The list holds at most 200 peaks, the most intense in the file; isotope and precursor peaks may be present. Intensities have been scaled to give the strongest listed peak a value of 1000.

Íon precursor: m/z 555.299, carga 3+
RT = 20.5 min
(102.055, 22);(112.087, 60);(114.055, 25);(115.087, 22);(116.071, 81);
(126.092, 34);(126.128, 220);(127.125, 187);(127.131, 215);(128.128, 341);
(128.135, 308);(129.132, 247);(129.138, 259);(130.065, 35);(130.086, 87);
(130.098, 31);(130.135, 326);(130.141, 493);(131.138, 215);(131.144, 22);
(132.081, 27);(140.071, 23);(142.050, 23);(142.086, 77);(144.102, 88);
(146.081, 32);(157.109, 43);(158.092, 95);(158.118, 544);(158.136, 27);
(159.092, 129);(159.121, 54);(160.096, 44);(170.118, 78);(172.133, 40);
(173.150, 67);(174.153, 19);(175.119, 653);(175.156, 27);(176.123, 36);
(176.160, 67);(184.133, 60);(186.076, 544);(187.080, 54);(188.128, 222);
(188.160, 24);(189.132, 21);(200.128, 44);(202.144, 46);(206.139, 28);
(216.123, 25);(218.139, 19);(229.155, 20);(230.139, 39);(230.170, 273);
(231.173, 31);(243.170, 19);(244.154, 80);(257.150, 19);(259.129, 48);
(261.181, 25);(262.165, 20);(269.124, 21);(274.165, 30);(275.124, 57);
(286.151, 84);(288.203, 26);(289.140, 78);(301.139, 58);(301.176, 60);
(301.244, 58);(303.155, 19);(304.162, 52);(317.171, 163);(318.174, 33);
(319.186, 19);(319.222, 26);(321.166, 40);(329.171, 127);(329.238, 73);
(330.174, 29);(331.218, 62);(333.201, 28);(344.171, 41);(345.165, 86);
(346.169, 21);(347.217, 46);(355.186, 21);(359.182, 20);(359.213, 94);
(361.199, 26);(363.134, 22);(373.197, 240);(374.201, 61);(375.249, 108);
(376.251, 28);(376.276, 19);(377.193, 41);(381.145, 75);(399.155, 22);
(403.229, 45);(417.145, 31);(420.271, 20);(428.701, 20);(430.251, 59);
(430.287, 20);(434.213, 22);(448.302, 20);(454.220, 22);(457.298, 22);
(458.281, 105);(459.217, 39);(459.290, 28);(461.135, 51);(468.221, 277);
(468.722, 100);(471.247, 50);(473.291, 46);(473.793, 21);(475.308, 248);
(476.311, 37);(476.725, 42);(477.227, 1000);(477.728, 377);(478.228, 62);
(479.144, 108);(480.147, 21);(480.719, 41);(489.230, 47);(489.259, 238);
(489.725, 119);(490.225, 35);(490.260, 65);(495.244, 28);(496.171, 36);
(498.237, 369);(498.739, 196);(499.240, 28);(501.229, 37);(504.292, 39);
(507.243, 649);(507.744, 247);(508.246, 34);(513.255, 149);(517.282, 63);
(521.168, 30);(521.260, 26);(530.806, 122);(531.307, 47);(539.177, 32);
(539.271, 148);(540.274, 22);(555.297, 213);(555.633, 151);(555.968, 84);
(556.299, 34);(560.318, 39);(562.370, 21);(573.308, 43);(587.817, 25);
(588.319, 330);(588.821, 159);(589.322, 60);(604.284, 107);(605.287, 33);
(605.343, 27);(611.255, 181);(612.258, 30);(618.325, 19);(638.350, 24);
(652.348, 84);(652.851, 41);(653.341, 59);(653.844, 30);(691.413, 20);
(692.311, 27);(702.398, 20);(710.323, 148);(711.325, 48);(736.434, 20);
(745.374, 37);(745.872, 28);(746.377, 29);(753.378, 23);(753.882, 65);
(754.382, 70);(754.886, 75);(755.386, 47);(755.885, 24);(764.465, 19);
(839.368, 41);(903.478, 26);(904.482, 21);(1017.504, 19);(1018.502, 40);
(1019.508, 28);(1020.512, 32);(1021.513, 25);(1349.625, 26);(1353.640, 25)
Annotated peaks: 175.12 = y1 | 130.14 = tag reporter | 128.13 = tag reporter | 588.32 = b4 | 130.14 = tag reporter | 128.14 = tag reporter | 230.17 = tag ion | 129.14 = tag reporter | 129.13 = tag reporter | 489.26 = y3 | 126.13 = tag reporter | 127.13 = tag reporter | 131.14 = tag reporter | 555.30 = precursor 3+ | 127.13 = tag reporter | 555.63 = precursor 3+ M+1 | 159.09 = immonium W | 530.81 = b6 2+ | 604.28 = y4 | 158.09 = y1-NH3 | 359.21 = b1 | 652.35 = b8 2+ | 555.97 = precursor 3+ M+2 | 490.26 = y3 M+1 | 517.28 = b3 | 331.22 = a1 | 589.32 = b4 M+1 | 112.09 = immonium R-NH3 | 653.34 = y9 2+ | 430.25 = b2 | 471.25 = y3-H2O | 531.31 = b6 2+ M+1 | 473.29 = b5 2+ | 157.11 = y1-H2O | 652.85 = b8 2+ M+1 | 344.17 = y2-NH3 | 176.12 = y1 M+1 | 556.30 = precursor 3+ M+3 | 605.29 = y4 M+1 | 231.17 = tag ion M+1 | 653.84 = y9 2+ M+1 | 361.20 = y2 | 131.14 = tag reporter | 102.06 = immonium E | 473.79 = b5 2+ M+1
Top candidate: [TMT6plex]-EASAK[TMT6plex]DDQWR - secure, 99%
Share of listed intensity explained: 36%
Bond coverage: 9 of 9
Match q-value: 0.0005
From protein: Myomesin-1 (Myom1, Q62234)
Residues: 1061-1070
Observed mass: 1662.875 Da

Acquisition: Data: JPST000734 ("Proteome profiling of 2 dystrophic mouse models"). The specimen is from Mus musculus. Conditions of this sample: strain: C57BL/6 background; material: tibialis anterior muscle; health: mixed: healthy and Duchenne muscular dystrophy models; time: 80 weeks of age; multiplexed genotypes: wild type, mdx, mdx52 (3 mice each); fraction: IEF fraction 24. Digestion was done with trypsin. Fragmentation: HCD; instrument: Q Exactive.